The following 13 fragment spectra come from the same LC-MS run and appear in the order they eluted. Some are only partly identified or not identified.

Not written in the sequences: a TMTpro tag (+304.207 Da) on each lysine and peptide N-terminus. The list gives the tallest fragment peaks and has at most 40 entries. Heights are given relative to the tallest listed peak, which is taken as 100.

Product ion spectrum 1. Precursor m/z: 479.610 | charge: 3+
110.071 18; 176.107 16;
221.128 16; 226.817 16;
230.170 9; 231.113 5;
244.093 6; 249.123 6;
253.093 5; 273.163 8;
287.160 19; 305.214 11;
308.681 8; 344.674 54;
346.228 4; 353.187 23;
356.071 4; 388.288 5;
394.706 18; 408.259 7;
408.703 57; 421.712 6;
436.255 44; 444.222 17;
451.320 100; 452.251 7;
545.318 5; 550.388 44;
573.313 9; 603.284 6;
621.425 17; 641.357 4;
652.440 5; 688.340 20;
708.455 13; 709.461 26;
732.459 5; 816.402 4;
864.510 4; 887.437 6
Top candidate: MHDQAVK - near certain
Mods: only the fixed ones | Calculated mass: 1435.8103 Da | Explained intensity: 69% | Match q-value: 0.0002 | Precursor neutral mass: 1435.808 Da
Peaks accounted for: 110.071: immonium H | 244.093: int. DQ | 253.093: int. HD | 287.160: b2^2+ | 305.214: tag ion | 344.674: b3^2+ | 408.259: a1 | 408.703: b4^2+ | 436.255: b1 | 444.222: b5^2+ | 451.320: y1 | 545.318: a2 | 550.388: y2 | 573.313: b2 | 621.425: y3 | 688.340: b3 | 732.459: y4-17 | 816.402: b4 | 864.510: y5 | 887.437: b5

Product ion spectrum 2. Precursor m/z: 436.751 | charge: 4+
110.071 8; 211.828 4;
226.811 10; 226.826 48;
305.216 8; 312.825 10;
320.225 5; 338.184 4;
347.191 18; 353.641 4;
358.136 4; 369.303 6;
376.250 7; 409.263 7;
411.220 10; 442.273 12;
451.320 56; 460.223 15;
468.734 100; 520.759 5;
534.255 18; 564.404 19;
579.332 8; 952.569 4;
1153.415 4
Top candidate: HHNQDMIIK - near certain
Mods: only the fixed ones | Calculated mass: 1742.9747 Da | Explained intensity: 73% | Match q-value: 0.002 | Precursor neutral mass: 1742.975 Da
Peaks accounted for: 110.071: immonium H | 305.216: tag ion | 312.825: b5^3+ | 338.184: b3-18^2+ | 347.191: b3^2+ | 358.136: int. NQD | 411.220: b4^2+ | 442.273: b1 | 451.320: y1 | 460.223: b5-17^2+ | 468.734: b5^2+ | 534.255: b6^2+ | 564.404: y2 | 579.332: b2

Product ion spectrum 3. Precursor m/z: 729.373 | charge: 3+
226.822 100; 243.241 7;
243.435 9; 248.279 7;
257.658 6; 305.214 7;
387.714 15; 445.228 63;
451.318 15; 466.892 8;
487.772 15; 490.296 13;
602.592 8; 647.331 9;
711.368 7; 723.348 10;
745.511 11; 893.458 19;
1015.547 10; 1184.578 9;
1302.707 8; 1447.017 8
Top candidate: GQHFDIYQGIGPEAGHR - very likely
Mods: only the fixed ones | Calculated mass: 2185.0989 Da | Explained intensity: 40% | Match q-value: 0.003 | Precursor neutral mass: 2185.097 Da
Peaks accounted for: 305.214: tag ion | 387.714: b4^2+ | 445.228: b5^2+ | 490.296: b2 | 647.331: b8^2+ | 723.348: y7 | 893.458: y9 | 1184.578: y11

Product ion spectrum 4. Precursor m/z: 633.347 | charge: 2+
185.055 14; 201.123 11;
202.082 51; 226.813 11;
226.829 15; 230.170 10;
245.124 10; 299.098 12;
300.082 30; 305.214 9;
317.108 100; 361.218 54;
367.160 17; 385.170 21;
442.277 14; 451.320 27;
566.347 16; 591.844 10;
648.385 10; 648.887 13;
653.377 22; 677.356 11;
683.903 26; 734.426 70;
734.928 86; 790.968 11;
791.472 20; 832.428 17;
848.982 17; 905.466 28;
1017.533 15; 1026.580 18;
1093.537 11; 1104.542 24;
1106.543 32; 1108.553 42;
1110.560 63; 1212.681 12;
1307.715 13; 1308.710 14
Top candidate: EGWLDVSR - very likely
Mods: only the fixed ones | Calculated mass: 1264.6736 Da | Explained intensity: 13% | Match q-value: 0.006 | Precursor neutral mass: 1264.679 Da
Peaks accounted for: 245.124: y2-17 | 305.214: tag ion | 361.218: y3 | 677.356: b3 | 832.428: y7 | 905.466: b5

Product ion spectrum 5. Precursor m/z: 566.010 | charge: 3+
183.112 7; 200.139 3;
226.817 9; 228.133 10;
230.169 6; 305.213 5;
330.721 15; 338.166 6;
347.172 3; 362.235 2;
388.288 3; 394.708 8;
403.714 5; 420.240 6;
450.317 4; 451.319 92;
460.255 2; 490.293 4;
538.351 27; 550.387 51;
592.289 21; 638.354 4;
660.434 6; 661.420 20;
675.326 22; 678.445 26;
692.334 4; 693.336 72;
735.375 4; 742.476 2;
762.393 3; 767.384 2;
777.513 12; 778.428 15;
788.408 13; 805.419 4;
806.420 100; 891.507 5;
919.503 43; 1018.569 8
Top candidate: DGDTLLVQVK - near certain
Mods: only the fixed ones | Calculated mass: 1695.0064 Da | Explained intensity: 81% | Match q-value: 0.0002 | Precursor neutral mass: 1695.008 Da
Peaks accounted for: 200.139: int. VQ-28 | 228.133: int. VQ | 305.213: tag ion | 420.240: b1 | 451.319: y1 | 550.387: y2 | 592.289: b3 | 660.434: y3-18 | 661.420: y3-17 | 675.326: b4-18 | 678.445: y3 | 693.336: b4 | 777.513: y4 | 778.428: a5 | 788.408: b5-18 | 806.420: b5 | 891.507: a6 | 919.503: b6 | 1018.569: b7

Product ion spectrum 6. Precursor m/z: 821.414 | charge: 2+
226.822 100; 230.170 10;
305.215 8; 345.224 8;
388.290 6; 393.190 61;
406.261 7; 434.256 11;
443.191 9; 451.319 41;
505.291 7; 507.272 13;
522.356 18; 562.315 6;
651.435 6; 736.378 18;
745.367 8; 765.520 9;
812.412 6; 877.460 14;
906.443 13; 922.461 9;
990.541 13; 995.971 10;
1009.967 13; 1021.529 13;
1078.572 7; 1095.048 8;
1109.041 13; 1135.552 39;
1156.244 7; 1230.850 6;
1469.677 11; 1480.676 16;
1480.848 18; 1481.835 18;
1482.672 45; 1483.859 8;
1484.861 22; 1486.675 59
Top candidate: SDTQWVIDSMR - near certain
Mods: only the fixed ones | Calculated mass: 1640.8153 Da | Explained intensity: 25% | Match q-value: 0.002 | Precursor neutral mass: 1640.813 Da
Peaks accounted for: 305.215: tag ion | 393.190: y3 | 507.272: b2 | 736.378: b4 | 812.412: p-18^2+ | 906.443: y7 | 922.461: b5 | 1021.529: b6 | 1135.552: y9
Further peaks fit a co-eluting peptide: EAGLSDLSLK (2+, m/z 820.99): 451.319: y1 | 505.291: b2 | 562.315: b3 | 651.435: y3 | 877.460: b6 | 990.541: b7

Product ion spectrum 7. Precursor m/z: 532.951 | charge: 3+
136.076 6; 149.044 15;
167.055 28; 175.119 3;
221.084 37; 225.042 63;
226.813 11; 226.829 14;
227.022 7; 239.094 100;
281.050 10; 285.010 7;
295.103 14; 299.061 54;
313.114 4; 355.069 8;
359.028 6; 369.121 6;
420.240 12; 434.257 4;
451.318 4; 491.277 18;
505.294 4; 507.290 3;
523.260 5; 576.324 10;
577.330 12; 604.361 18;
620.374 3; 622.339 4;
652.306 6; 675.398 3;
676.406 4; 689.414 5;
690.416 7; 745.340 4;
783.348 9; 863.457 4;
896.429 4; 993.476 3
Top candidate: DALPLMENAYR - near certain
Mods: only the fixed ones | Calculated mass: 1595.8302 Da | Explained intensity: 16% | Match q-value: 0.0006 | Precursor neutral mass: 1595.831 Da
Peaks accounted for: 136.076: immonium Y | 175.119: y1 | 420.240: b1 | 491.277: b2 | 523.260: y4 | 604.361: b3 | 652.306: y5 | 783.348: y6 | 896.429: y7 | 993.476: y8

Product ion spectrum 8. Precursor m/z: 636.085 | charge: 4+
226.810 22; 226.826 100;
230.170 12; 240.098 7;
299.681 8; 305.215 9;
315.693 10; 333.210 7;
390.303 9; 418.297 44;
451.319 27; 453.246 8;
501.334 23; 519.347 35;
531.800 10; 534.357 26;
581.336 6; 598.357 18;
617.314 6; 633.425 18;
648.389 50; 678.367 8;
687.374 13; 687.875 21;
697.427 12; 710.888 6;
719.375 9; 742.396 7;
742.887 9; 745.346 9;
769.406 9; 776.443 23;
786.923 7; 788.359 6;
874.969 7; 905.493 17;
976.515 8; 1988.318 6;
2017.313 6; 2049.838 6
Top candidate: ITEQEAQEM[Oxidation]VDHLVM[Oxidation]K - near certain
Mods: oxidation on M9 and oxidation on M15 | Calculated mass: 2540.3112 Da | Explained intensity: 60% | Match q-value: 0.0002 | Precursor neutral mass: 2540.311 Da
Peaks accounted for: 299.681: y2^2+ | 305.215: tag ion | 390.303: a1 | 418.297: b1 | 451.319: y1 | 501.334: b2-18 | 519.347: b2 | 531.800: y6^2+ | 534.357: y2-64 | 581.336: y7^2+ | 598.357: y2 | 633.425: y3-64 | 648.389: b3 | 687.374: y9-64^2+ | 687.875: y9-64^2+ M+1 | 697.427: y3 | 719.375: y9^2+ | 776.443: b4 | 905.493: b5 | 976.515: b6

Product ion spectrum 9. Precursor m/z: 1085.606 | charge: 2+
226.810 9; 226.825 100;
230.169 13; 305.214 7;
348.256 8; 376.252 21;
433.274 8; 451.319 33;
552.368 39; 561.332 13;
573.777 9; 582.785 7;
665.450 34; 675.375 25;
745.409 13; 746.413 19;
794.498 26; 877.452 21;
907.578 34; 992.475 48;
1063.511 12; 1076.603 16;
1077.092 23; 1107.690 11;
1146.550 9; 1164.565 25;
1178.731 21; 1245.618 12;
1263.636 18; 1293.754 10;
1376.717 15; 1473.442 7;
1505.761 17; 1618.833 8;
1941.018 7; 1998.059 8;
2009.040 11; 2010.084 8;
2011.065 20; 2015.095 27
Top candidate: AGQNAMDATVLEITK - near certain
Mods: only the fixed ones | Calculated mass: 2169.1960 Da | Explained intensity: 69% | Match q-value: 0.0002 | Precursor neutral mass: 2169.197 Da
Peaks accounted for: 305.214: tag ion | 348.256: a1 | 376.252: b1 | 433.274: b2 | 451.319: y1 | 552.368: y2 | 561.332: b3 | 665.450: y3 | 675.375: b4 | 746.413: b5 | 794.498: y4 | 877.452: b6 | 907.578: y5 | 992.475: b7 | 1063.511: b8 | 1076.603: p-18^2+ | 1077.092: p-17^2+ | 1107.690: y7 | 1146.550: b9-18 | 1164.565: b9 | 1178.731: y8 | 1245.618: b10-18 | 1263.636: b10 | 1293.754: y9 | 1376.717: b11 | 1505.761: b12 | 1618.833: b13

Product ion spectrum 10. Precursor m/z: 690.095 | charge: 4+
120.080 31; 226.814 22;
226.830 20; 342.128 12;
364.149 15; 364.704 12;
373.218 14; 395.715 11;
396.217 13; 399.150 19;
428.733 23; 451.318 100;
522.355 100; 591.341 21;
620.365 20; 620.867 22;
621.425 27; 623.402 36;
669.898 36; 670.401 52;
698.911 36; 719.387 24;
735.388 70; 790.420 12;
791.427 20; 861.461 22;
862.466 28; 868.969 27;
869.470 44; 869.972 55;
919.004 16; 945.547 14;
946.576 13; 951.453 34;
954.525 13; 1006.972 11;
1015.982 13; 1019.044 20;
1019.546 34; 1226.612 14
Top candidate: QGTHQAMDDIRESVAELAYYR - toss-up
Precursor neutral mass: 2756.351 Da
Peaks accounted for: 364.704: b4^2+ | 428.733: b5^2+ | 591.341: b3 | 735.388: y12^2+ | 951.453: y16^2+ | 1006.972: y17-17^2+

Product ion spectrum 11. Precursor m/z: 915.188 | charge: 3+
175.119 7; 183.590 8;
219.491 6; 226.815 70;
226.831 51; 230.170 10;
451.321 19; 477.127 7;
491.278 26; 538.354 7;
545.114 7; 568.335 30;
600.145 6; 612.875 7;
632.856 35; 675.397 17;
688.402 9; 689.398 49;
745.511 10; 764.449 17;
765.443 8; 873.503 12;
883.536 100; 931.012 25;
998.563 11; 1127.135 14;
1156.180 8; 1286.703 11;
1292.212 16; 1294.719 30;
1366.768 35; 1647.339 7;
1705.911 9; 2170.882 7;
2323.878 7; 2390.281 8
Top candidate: GEPKDELPTGIDPLTLNAVR - very likely
Mods: only the fixed ones | Calculated mass: 2742.5413 Da | Explained intensity: 50% | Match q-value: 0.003 | Precursor neutral mass: 2742.542 Da
Peaks accounted for: 175.119: y1 | 491.278: b2 | 568.335: b5^2+ | 632.856: b6^2+ | 689.398: b7^2+ | 873.503: b11^2+ | 883.536: y8 | 931.012: b12^2+ | 998.563: y9 | 1127.135: y18^2+ | 1366.768: y13 | 1705.911: y16-18

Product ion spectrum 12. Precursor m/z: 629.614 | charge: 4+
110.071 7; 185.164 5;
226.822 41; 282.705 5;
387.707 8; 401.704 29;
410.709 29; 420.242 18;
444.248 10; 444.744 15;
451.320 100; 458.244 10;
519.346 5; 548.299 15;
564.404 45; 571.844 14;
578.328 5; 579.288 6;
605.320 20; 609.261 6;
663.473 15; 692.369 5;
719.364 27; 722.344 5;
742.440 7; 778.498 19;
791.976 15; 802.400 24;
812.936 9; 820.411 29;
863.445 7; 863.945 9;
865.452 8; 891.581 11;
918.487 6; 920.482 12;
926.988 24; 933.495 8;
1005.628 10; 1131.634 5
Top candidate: DQGNTIVVIEHNLDVIK - near certain
Mods: only the fixed ones | Calculated mass: 2514.4303 Da | Explained intensity: 66% | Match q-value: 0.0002 | Precursor neutral mass: 2514.427 Da
Peaks accounted for: 110.071: immonium H | 282.705: y2^2+ | 420.242: b1 | 451.320: y1 | 548.299: b2 | 564.404: y2 | 571.844: y7^2+ | 605.320: b3 | 663.473: y3 | 719.364: b4 | 742.440: y10^2+ | 778.498: y4 | 791.976: y11^2+ | 802.400: b5-18 | 812.936: b12^2+ | 820.411: b5 | 891.581: y5 | 926.988: b14^2+ | 933.495: b6 | 1005.628: y6 | 1131.634: b8

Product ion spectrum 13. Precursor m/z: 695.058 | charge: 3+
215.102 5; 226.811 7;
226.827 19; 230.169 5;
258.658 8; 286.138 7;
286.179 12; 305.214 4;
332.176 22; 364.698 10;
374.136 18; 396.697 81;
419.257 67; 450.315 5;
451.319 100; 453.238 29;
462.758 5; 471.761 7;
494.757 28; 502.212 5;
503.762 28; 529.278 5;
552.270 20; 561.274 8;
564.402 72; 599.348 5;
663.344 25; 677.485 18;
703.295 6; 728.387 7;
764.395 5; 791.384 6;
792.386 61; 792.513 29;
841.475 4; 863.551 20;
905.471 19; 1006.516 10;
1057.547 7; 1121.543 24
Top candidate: NPM[Oxidation]ELTDVADLLK - near certain
Mods: oxidation on M3 | Calculated mass: 2082.1528 Da | Explained intensity: 62% | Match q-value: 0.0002 | Precursor neutral mass: 2082.152 Da
Peaks accounted for: 215.102: int. DV | 286.138: int. DVA | 305.214: tag ion | 374.136: int. PM[Oxidation]E | 419.257: b1 | 451.319: y1 | 564.402: y2 | 599.348: b3-64 | 663.344: b3 | 677.485: y3 | 703.295: int. PM[Oxidation]ELTD | 728.387: b4-64 | 764.395: a4 | 792.386: b4 | 792.513: y4 | 841.475: b5-64 | 863.551: y5 | 905.471: b5 | 1006.516: b6 | 1057.547: b7-64 | 1121.543: b7

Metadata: Proteolysis: trypsin. Instrument used: Orbitrap Fusion Lumos.